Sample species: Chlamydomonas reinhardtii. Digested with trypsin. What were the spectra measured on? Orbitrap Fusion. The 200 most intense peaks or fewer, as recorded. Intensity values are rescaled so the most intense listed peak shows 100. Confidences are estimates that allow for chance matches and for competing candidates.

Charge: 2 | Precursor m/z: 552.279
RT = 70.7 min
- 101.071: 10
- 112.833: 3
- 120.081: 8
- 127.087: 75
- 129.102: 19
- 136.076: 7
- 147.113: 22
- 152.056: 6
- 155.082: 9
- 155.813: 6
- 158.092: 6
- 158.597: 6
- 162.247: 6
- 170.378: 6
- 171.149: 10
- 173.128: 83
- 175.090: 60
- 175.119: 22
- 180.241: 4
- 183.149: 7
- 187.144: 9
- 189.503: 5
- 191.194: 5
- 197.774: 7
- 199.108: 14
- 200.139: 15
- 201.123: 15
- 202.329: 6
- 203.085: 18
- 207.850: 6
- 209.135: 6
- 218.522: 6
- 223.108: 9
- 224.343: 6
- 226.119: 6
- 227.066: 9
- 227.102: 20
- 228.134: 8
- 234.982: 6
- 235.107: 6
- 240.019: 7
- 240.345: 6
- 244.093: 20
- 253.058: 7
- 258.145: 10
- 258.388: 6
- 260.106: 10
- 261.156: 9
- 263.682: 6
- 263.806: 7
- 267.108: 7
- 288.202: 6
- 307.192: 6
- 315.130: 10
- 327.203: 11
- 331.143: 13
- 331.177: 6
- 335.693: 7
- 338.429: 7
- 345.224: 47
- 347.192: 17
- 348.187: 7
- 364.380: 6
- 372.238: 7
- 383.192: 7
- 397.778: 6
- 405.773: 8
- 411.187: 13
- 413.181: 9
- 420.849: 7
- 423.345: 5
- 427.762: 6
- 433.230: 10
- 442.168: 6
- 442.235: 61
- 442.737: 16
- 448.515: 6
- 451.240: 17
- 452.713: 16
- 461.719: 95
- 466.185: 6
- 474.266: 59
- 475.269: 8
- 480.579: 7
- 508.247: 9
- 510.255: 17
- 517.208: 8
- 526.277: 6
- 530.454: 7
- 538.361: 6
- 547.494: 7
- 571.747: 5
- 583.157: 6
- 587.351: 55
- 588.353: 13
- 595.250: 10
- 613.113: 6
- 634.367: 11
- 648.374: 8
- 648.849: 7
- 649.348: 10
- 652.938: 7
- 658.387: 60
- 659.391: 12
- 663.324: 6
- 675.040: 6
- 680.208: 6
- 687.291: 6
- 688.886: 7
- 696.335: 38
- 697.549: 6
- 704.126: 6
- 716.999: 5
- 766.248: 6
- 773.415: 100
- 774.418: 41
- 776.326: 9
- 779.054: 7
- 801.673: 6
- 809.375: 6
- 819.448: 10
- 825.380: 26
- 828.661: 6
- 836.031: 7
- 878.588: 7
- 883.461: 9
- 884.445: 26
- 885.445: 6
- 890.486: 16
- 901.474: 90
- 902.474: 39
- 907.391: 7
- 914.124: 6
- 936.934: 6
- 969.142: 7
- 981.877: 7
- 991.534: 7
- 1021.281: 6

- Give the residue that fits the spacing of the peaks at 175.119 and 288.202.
  The gap amounts to 113.083; the matching residue is leucine or isoleucine (L/I) at residue mass 113.084.

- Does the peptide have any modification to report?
  Negative.

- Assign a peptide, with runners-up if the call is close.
  #1 AMQDALEGLR, probability 99%

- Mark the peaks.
  immonium Q 101.071; y1-NH3 158.092; a2 175.090; y1 175.119; b2 203.085; y2 288.202; int(QDA) 315.130; b3 331.143; y3 345.224; y8-H2O 2+ 442.235; y8-H2O 2+ isotope 442.737; y8 2+ 451.240; y4 474.266; y4 isotope 475.269; y9-NH3 2+ 508.247; b5 517.208; y5 587.351; y5 isotope 588.353; y6 658.387; y6 isotope 659.391; y7 773.415; y7 isotope 774.418; y8-H2O 883.461; y8-NH3 884.445; y8-NH3 isotope 885.445; y8 901.474; y8 isotope 902.474